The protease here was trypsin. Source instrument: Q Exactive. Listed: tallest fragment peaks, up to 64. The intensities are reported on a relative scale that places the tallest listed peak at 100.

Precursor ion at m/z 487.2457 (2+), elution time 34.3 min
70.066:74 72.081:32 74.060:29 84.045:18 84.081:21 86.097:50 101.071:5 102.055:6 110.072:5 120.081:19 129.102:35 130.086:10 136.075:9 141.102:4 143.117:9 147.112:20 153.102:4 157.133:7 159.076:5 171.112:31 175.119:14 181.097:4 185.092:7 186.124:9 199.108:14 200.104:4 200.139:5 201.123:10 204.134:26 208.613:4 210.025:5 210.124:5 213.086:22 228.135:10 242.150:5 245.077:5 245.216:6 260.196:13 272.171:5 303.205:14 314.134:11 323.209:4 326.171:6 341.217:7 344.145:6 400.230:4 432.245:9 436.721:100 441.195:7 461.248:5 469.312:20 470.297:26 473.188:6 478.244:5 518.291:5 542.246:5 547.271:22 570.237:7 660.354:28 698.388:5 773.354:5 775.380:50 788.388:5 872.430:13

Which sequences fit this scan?
TPDIDEVGK
Confidence: secure
Could also be: none

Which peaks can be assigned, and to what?
436.721 -> y(8)(2+) | 70.066 -> imm. P | 86.097 -> imm. L/I | 775.380 -> y(7) | 129.102 -> y(1)-18 | 72.081 -> imm. V | 171.112 -> a(2) | 74.060 -> a(1) | 660.354 -> y(6) | 204.134 -> y(2) | 213.086 -> internal PD | 547.271 -> y(5) | 84.081 -> imm. K-17 | 147.112 -> y(1) | 84.045 -> imm. E-18 | 199.108 -> b(2) | 303.205 -> y(3) | 872.430 -> y(8) | 314.134 -> b(3) | 130.086 -> y(1)-17 | 186.124 -> y(2)-18 | 432.245 -> y(4) | 570.237 -> internal PDIDE | 185.092 -> internal PD-28 | 441.195 -> internal PDID | 102.055 -> imm. E | 473.188 -> internal DIDE | 344.145 -> internal DID | 326.171 -> internal PDI | 542.246 -> b(5) | 478.244 -> precursor-18(2+) | 245.077 -> internal DE | 181.097 -> b(2)-18

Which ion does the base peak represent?
m/z 436.721 is y(8)(2+): the last 8 residues (PDIDEVGK), charge 2+.

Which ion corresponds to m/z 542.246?
The signal at m/z 542.246 corresponds to b(5), namely the first 5 residues (TPDID), charge 1+.

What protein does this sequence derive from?
Alanine--tRNA ligase (alaS, A0A9R0NV71), residues 68 to 76.

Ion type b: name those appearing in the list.
b2, b3 and b5.